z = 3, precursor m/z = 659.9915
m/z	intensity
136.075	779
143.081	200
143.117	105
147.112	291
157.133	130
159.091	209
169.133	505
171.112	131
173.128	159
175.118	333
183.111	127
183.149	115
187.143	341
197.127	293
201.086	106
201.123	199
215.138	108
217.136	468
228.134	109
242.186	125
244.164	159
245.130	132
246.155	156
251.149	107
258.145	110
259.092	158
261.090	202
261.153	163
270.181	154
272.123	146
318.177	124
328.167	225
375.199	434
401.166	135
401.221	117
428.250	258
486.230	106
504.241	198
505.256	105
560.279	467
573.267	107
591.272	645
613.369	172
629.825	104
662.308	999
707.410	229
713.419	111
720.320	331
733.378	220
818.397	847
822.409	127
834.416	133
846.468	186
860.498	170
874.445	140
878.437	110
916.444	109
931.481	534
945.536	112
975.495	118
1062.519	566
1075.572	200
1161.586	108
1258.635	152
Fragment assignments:
- y1 +K, 147.112
- y3 +GG, 261.153
- y4 +G, 318.177
- y5 +G, 375.199
- y6 +E, 504.241
- y7 +S, 591.272
- y8 +A, 662.308
- y9 +K(fo), 818.397
- y10 +I, 931.481
- y11 +M, 1062.519
- y12 +V, 1161.586
- y13 +P, 1258.635
- y13 2+, 629.825
- b2 +AA, 143.081
- b3 +E, 272.123
- b4 +E, 401.166
- b7 +VGY, 720.320
- b9 +PV, 916.444
- y6-H2O, 486.230
- y7-H2O, 573.267
- int. PV-CO, 169.133
- int. PV, 197.127
- int. AE, 201.086
- int. MI-CO, 217.136
- int. K(fo)A, 228.134
- int. IK(fo)-CO, 242.186
- int. MI, 245.130
- int. EE, 259.092
- int. IK(fo), 270.181
- int. PVM, 328.167
- int. MIK(fo), 401.221
- int. IK(fo)AS, 428.250
- Imm-Y, 136.075
Proposed sequence: AAEEVGYPVMIK(fo)ASEGGGGK (0.90)
PTMs: formylation on K12
Formula: C85H136N22O30S
Precursor error: +0.7 ppm
Cleavages seen: 15 of 19
Order not fixed by the main ion series: V5-Y7

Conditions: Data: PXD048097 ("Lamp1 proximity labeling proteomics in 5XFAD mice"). The material is from Mus musculus. The sample: treatment: proximity labeling with Lamp1 bait. The protein sample was treated with trypsin for digestion. Fragmentation: HCD; instrument: Q Exactive.